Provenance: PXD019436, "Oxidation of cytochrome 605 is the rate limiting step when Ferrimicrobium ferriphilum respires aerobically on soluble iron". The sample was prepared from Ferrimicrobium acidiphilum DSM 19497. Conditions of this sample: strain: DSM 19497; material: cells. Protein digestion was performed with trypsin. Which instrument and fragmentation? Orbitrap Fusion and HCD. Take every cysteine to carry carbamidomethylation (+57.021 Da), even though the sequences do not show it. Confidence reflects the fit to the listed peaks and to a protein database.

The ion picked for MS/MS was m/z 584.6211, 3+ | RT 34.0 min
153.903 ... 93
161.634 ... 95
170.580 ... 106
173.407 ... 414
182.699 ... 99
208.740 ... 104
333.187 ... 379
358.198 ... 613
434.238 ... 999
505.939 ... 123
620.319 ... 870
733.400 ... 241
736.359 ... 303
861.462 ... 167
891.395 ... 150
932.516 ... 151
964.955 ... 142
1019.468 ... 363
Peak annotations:
| m/z | ion |
|---|---|
| 333.187 | y_3 |
| 434.238 | y_4 |
| 620.319 | y_5 |
| 733.400 | y_6 |
| 861.462 | y_8 |
| 891.395 | b_7 |
| 1019.468 | b_9 |
| 358.198 | y_6-H2O++ |
First choice: YYHDAQLGALWTASR (prob. 0.90)
Modified residues: none
Theoretical neutral mass: 1750.8427 Da
Mass error: -0.7 ppm
Share of listed intensity explained: 70%
Protein's organism: Ferrimicrobium acidiphilum
Neutral mass: 1750.841 Da
Peptide ends: one end was not made by the enzyme